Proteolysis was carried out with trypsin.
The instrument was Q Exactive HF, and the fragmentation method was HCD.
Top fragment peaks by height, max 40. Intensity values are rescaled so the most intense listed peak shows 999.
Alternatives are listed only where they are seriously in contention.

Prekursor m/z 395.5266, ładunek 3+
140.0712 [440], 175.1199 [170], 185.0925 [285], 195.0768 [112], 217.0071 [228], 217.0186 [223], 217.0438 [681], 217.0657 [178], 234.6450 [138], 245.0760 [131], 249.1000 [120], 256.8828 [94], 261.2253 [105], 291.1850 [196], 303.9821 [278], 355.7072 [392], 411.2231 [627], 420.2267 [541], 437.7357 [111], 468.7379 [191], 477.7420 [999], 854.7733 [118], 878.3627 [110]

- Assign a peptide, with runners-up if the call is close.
  ETDEELHRR [firm]

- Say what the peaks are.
  175.1199 = y1+, 234.6450 = y3++, 245.0760 = int. DE, 291.1850 = y4++, 355.7072 = y5++, 411.2231 = y6-H2O++, 420.2267 = y6++, 468.7379 = y7-H2O++, 477.7420 = y7++

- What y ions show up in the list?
  y1, y3, y4, y5, y6 and y7.

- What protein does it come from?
  Na(+)/H(+) exchange regulatory cofactor NHE-RF (NHERF2, G3N1L5), residues 91 to 99.

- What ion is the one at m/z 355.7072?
  The annotation at m/z 355.7072 is y5++, which stands for the last 5 residues (ELHRR), charge 2+.